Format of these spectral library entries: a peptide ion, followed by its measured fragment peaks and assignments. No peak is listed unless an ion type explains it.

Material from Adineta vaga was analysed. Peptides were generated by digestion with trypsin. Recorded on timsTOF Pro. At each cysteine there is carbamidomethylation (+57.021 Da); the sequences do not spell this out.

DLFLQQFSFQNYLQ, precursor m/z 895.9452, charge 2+
m/z: 260.163; h: 43; ann: y2
m/z: 376.186; h: 100; ann: b3
m/z: 423.221; h: 15; ann: y3
m/z: 477.213; h: 17; ann: internal SFQN
m/z: 489.273; h: 73; ann: b4
m/z: 519.255; h: 20; ann: y4-H2O
m/z: 537.272; h: 21; ann: y4
m/z: 599.331; h: 20; ann: b5-H2O
m/z: 617.337; h: 54; ann: b5
m/z: 665.327; h: 19; ann: y5
m/z: 745.392; h: 70; ann: b6
m/z: 795.362; h: 20; ann: y6-NH3
m/z: 812.393; h: 18; ann: y6
m/z: 874.441; h: 19; ann: b7-H2O
m/z: 882.406; h: 17; ann: y7-NH3
m/z: 892.462; h: 46; ann: b7
m/z: 1109.545; h: 19; ann: b9-NH3
m/z: 1126.563; h: 19; ann: b9
Confidence in the match: 0.99